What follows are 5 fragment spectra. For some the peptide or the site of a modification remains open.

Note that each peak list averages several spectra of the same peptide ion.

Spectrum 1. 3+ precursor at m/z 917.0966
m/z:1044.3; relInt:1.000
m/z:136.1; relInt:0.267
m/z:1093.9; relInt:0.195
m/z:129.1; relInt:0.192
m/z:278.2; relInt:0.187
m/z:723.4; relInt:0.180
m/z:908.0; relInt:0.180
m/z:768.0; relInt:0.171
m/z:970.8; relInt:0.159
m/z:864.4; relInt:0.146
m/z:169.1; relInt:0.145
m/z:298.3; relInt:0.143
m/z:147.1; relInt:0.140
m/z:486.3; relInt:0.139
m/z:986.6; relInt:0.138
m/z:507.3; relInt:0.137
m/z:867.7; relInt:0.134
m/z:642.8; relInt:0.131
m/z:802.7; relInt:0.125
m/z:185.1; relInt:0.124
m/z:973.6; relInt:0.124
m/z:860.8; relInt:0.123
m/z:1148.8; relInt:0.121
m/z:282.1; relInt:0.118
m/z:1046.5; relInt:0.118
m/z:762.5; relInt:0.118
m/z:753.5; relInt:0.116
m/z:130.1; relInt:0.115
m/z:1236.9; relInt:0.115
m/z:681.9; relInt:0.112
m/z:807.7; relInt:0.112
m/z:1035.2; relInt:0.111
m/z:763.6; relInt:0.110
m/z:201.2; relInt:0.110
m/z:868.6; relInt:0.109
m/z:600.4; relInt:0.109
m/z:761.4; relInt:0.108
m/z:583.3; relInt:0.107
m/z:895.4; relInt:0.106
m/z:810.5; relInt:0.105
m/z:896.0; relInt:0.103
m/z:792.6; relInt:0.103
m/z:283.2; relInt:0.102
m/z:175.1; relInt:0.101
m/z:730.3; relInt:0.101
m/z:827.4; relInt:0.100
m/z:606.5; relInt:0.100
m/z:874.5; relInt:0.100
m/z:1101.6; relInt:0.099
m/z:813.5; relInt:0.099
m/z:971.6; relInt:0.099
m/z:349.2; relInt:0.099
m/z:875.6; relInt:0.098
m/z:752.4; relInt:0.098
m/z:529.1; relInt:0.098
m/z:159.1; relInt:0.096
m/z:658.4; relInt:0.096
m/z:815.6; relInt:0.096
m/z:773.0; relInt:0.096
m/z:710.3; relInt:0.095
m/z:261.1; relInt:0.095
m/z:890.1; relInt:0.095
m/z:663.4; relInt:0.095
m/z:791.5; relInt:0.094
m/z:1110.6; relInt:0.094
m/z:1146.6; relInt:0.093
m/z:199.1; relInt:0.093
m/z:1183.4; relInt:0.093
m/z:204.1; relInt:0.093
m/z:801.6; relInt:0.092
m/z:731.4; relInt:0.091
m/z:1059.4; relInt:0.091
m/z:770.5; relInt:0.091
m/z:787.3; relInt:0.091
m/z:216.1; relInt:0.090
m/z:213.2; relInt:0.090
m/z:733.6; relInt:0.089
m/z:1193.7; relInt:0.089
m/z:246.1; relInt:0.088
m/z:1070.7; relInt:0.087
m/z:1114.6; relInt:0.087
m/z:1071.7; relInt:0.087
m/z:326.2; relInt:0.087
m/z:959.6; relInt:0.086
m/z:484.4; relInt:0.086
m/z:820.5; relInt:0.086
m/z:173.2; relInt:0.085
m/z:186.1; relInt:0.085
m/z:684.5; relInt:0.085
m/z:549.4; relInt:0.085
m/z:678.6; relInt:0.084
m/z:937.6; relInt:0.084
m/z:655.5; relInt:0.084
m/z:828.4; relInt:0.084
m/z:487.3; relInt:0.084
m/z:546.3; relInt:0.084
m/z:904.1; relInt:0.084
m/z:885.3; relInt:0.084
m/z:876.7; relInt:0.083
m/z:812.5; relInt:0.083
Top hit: YNASQVPAEWHGWLHHITDSTGDK
Confidence in the match: firm
Close rivals: none found
Stretches of unproven order: Y1-N2, S4-Q5, P7-W10, H11-L14, H16-I17, T18-D19, S20-D23
Interpreted peaks:
- y1, 147.1
- y5, 507.3
- y7, 723.4
- y9, 973.6
- y10, 1110.6
- y14++, 802.7
- y18++, 1044.3
- y19++, 1093.9
- y22++, 1236.9
- b2, 278.2
- b3, 349.2
- b6, 663.4
- b10, 1146.6
- b14++, 820.5
- b5-H2O, 546.3
- Imm-Y, 136.1
- Imm-W, 159.1

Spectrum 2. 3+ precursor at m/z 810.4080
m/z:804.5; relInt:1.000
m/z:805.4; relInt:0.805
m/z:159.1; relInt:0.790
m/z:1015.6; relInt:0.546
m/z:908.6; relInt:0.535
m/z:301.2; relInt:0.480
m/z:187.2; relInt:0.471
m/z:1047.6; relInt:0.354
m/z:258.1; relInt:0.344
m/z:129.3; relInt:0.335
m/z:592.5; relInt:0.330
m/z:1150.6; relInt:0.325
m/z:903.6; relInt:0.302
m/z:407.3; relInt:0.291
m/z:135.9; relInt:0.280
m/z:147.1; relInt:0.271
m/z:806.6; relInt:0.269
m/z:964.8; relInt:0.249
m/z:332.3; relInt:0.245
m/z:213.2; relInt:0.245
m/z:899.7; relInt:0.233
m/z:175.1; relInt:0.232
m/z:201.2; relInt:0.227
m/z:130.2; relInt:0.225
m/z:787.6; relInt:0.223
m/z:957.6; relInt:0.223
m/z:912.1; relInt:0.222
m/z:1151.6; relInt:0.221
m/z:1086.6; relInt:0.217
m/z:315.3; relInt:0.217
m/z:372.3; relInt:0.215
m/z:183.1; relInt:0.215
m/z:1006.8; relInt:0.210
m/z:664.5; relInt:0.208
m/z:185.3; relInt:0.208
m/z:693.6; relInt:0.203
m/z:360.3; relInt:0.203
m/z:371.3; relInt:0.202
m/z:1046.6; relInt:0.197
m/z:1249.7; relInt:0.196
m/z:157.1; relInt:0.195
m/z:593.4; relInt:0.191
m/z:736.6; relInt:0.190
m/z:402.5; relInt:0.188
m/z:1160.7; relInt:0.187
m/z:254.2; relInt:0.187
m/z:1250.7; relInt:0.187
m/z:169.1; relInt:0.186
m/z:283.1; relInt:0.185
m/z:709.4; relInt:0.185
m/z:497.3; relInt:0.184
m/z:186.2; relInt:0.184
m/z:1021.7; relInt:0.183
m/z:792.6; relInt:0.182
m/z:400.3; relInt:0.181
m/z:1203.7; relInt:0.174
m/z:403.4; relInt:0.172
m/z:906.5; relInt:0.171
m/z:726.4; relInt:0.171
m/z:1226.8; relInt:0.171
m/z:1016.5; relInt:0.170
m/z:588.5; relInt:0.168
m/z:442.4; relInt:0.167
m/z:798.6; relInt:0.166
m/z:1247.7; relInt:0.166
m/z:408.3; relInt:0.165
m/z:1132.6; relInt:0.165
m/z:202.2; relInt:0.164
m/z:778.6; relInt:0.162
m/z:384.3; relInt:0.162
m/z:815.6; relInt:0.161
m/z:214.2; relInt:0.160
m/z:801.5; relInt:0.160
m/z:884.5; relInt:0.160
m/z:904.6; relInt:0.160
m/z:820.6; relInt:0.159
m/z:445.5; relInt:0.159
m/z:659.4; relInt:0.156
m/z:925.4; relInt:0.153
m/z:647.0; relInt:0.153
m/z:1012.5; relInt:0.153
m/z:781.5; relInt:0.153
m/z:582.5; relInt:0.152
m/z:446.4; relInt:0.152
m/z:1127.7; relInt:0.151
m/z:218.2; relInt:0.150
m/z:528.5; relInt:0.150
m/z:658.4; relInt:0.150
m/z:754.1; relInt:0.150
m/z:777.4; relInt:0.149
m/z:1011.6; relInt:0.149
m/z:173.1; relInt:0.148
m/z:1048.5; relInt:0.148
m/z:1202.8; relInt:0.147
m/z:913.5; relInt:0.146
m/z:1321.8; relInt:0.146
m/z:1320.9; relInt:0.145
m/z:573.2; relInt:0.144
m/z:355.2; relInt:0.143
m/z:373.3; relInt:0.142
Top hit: VSNVTIWGN(+0.98)HSTTQVPDFLNAK
Confidence in the match: fair
Close rivals: VSNVTIWGNHSTTQ(+0.98)VPDFLNAK - speculative
The site of the modification is ambiguous.
Species: Zea mays
Interpreted peaks under the best match:
- y1, 147.1
- y2, 218.2
- y3, 332.3
- y4, 445.5
- y5, 592.5
- y7, 804.5
- y8, 903.6
- y10, 1132.6
- y12, 1320.9
- y15++, 815.6
- y16++, 908.6
- y18++, 1015.6
- b2, 187.2
- b3, 301.2
- b4, 400.3
- y3-NH3, 315.3
- a4, 372.3
- Imm-W, 159.1
- y8 M+1, 904.6
- y12 M+1, 1321.8

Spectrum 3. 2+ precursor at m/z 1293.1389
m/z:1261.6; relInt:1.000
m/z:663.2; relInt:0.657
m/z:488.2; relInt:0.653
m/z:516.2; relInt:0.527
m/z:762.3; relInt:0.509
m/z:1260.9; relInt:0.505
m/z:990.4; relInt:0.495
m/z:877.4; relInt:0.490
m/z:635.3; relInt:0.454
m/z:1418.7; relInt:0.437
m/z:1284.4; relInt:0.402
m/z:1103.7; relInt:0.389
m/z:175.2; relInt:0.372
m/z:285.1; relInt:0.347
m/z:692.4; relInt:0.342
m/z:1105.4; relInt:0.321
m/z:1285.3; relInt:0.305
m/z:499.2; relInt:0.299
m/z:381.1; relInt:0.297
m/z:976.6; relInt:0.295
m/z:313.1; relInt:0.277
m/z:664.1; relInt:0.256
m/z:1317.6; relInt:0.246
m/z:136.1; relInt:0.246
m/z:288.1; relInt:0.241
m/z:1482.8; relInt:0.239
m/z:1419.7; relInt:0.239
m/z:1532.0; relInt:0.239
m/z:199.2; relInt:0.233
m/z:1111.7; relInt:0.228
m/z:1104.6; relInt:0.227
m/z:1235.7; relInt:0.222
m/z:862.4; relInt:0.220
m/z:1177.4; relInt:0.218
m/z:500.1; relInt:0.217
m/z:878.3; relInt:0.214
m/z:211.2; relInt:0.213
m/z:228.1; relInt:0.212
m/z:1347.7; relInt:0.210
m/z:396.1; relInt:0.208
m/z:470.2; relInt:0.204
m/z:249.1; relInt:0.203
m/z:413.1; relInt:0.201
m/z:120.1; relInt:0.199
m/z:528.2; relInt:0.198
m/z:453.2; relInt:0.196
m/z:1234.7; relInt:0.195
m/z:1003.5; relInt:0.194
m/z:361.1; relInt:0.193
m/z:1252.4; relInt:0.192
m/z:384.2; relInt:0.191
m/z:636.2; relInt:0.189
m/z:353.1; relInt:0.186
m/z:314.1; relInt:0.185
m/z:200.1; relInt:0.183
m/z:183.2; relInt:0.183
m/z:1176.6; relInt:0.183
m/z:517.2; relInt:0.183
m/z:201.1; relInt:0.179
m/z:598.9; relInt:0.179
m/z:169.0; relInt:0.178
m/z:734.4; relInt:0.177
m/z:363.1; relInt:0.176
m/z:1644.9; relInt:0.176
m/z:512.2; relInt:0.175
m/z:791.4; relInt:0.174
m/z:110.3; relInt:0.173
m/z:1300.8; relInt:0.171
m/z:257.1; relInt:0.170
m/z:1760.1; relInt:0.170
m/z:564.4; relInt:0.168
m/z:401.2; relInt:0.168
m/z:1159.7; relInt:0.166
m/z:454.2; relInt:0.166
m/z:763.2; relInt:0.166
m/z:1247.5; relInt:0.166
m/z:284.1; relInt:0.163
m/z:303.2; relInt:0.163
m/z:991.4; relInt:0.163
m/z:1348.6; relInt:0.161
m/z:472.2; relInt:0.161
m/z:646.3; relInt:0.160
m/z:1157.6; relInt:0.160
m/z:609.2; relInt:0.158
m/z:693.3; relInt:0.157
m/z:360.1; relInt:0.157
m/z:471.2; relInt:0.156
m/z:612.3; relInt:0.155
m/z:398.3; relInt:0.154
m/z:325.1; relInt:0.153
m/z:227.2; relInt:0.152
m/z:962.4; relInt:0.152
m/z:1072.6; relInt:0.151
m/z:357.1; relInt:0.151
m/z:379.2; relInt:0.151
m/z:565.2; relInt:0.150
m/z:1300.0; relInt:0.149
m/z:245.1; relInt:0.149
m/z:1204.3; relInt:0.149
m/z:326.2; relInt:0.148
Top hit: YSQHFVDLLTM(+15.99)EENAVQYLLR
Confidence in the match: firm
Close rivals: none found
Stretches of unproven order: Y1-Q3, T10-M11
Interpreted peaks:
- y1, 175.2
- y2, 288.1
- y3, 401.2
- y4, 564.4
- y5, 692.4
- y6, 791.4
- y7, 862.4
- y8, 976.6
- y9, 1105.4
- y10, 1234.7
- y12, 1482.8
- b3, 379.2
- b4, 516.2
- b5, 663.2
- b6, 762.3
- b7, 877.4
- b8, 990.4
- b9, 1103.7
- y3-NH3, 384.2
- b3-H2O, 361.1
- b4-NH3, 499.2
- b5-NH3, 646.3
- a4, 488.2
- a5, 635.3
- a6, 734.4
- precursor-H2O++, 1284.4
- Imm-H, 110.3
- Imm-F, 120.1
- b4 M+1, 517.2
- b5 M+1, 664.1
- y5 M+1, 693.3
- b6 M+1, 763.2
- b7 M+1, 878.3
- b8 M+1, 991.4
- b9 M+1, 1104.6

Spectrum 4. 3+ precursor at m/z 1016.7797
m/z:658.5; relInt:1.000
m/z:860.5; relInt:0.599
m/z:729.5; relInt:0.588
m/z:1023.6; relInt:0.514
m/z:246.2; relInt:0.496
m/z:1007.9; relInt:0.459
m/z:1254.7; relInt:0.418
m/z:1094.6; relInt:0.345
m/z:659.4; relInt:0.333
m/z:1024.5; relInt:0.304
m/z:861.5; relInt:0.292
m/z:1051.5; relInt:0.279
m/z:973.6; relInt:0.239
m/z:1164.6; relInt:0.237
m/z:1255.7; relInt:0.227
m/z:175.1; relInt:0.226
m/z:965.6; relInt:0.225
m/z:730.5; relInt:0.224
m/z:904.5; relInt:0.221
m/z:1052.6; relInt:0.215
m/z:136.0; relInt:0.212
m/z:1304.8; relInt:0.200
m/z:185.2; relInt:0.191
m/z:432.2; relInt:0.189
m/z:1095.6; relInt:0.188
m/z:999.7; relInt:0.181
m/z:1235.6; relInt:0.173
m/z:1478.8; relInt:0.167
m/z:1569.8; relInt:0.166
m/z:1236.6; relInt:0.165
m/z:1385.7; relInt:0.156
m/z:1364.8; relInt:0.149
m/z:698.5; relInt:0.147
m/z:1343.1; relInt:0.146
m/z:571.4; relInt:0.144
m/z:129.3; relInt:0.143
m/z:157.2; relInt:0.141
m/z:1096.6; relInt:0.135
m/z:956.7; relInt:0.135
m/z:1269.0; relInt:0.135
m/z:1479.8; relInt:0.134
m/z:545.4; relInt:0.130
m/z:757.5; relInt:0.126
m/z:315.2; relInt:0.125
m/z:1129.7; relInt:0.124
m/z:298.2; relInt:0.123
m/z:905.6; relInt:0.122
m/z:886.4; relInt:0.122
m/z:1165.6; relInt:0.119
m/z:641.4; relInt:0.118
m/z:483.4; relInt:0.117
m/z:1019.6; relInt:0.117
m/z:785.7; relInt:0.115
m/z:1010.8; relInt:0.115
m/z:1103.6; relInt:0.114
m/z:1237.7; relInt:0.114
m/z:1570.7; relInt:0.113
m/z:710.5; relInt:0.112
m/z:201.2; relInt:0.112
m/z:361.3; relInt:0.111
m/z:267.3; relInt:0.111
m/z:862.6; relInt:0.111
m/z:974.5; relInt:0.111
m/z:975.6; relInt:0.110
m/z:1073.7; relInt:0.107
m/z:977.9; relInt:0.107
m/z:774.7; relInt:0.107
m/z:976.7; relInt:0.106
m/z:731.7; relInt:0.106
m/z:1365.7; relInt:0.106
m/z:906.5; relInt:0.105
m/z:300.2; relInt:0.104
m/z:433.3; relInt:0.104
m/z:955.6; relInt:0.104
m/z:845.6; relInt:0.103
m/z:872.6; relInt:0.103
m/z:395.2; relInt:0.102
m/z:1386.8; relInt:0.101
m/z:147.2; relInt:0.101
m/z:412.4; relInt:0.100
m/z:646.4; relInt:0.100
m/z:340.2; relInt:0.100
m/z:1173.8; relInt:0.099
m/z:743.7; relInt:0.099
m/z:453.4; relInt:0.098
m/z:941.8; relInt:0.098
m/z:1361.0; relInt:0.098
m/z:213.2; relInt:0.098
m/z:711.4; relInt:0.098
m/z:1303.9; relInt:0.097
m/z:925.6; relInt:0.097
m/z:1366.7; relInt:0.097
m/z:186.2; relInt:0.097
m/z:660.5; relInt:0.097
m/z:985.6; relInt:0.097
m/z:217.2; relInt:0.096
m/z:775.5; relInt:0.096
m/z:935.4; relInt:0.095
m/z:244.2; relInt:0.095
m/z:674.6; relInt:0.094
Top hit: YMHLTEEFLAEN(+0.98)PSMC(+57.02)AYMAPSLDAR
Confidence in the match: firm
Close rivals: none found
Species: Zea mays | Stretches of unproven order: Y1-H3, P13-S14, P21-L23
Interpreted peaks:
- y1, 175.1
- y2, 246.2
- y3, 361.3
- y6, 658.5
- y7, 729.5
- y8, 860.5
- y9, 1023.6
- y10, 1094.6
- y11, 1254.7
- y12, 1385.7
- y14, 1569.8
- y14++, 785.7
- y18++, 999.7
- b3, 432.2
- b4, 545.4
- b5, 646.4
- b7, 904.5
- b8, 1051.5
- b9, 1164.6
- b10, 1235.6
- b11, 1364.8
- b16++, 977.9
- y1-H2O, 157.2
- y6-NH3, 641.4
- b7-H2O, 886.4
- a2, 267.3
- y6 M+1, 659.4
- y7 M+1, 730.5
- y8 M+1, 861.5
- b7 M+1, 905.6
- y9 M+1, 1024.5
- b8 M+1, 1052.6
- y10 M+1, 1095.6
- b9 M+1, 1165.6
- y11 M+1, 1255.7
- b11 M+1, 1365.7
- y12 M+1, 1386.8
- y14 M+1, 1570.7

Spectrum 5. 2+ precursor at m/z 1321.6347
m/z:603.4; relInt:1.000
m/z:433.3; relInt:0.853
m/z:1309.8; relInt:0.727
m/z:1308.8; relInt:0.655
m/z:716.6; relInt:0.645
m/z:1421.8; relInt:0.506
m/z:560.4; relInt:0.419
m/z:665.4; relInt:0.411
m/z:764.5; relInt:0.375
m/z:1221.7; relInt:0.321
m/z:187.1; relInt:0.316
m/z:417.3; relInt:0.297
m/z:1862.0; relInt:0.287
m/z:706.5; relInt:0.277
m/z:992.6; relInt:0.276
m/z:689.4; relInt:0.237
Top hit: WTFDDVQ(+0.98)VNDISLNDYLAVNATK
Confidence in the match: tentative
Close rivals: WTFDDVQVN(+0.98)DISLNDYLAVNATK - speculative
The site of the modification is ambiguous.
Interpreted peaks under the best match:
- y4, 433.3
- y6, 603.4
- y7, 716.6
- y11, 1221.7
- y12, 1308.8
- y13, 1421.8
- b5, 665.4
- b6, 764.5
- b8, 992.6
- y17-NH3, 1862.0
- b3-H2O, 417.3

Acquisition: Sample: Zea mays. Fragmentation technique: HCD. Expect fragment mass errors of up to 0.5 m/z.